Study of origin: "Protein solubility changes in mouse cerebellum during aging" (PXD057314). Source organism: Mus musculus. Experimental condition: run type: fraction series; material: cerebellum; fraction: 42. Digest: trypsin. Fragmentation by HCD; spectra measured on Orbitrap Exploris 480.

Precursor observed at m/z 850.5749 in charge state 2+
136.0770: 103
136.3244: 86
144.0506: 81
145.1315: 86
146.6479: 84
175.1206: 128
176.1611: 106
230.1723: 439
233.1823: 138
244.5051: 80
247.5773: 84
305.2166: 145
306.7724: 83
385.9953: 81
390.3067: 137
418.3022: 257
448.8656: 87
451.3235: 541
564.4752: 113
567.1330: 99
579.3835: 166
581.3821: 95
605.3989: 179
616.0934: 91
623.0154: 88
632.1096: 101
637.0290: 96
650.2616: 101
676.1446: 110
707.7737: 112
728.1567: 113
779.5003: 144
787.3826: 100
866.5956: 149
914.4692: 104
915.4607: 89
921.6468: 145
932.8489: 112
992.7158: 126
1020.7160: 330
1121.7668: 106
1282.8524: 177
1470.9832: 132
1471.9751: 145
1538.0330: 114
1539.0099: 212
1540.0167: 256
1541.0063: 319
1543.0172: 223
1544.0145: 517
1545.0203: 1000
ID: (tmtpro)-IK(tmtpro)AVTQK(tmtpro) (prob. 0.80); alternatively (tmtpro)-LK(tmtpro)AVTQK(tmtpro) (prob. 0.20)
Peak annotations under the best match: 451.3235 is y1 +K(tmtpro); 579.3835 is y2 +Q; 779.5003 is y4 +VT; 1282.8524 is y6 +K(tmtpro)A; 418.3022 is b1 +(tmtpro)-I; 921.6468 is b3 +K(tmtpro)A; 1020.7160 is b4 +V; 1121.7668 is b5 +T; 390.3067 is a1; 992.7158 is a4; 305.2166 is intact tag